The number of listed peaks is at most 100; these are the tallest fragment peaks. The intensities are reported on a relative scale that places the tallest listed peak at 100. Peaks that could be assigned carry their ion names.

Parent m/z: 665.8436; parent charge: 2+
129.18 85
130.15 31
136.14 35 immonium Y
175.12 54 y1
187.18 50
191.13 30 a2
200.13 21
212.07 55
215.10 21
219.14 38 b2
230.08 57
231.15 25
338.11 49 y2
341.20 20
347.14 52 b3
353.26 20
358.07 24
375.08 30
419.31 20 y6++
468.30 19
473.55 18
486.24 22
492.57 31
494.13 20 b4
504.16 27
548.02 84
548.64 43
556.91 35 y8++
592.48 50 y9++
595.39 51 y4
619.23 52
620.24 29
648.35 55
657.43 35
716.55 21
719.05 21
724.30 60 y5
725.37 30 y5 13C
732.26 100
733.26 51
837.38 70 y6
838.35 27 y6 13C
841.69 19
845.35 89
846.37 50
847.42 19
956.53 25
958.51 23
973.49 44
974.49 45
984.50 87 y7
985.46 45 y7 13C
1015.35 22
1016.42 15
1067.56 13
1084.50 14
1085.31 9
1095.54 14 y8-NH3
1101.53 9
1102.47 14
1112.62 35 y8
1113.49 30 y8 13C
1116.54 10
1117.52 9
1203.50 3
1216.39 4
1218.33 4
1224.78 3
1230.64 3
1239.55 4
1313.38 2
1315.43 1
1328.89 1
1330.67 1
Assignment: FAQFLEKEYR (99%)
Chemical formula: C63H91N15O17 | Precursor mass error: +0.7 ppm | Backbone bonds with an ion: 8 of 9 | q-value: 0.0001 | Protein match: Alpha-1,4 glucan phosphorylase (pygl.L, A0A974C865) | Residues: 546-555 | Neutral mass: 1329.673 Da | Order taken from the database: K7-E8

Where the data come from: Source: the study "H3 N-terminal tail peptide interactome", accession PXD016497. Species of origin: Xenopus laevis. Sample conditions: material: egg extract; extract: biotinylated H3.3 N-terminal tail peptide pull-down, streptavidin beads. Protein digestion was performed with trypsin. The spectra come from Orbitrap Fusion, and fragmentation was by HCD. Fragment masses are of low resolution, good to about 0.5 m/z.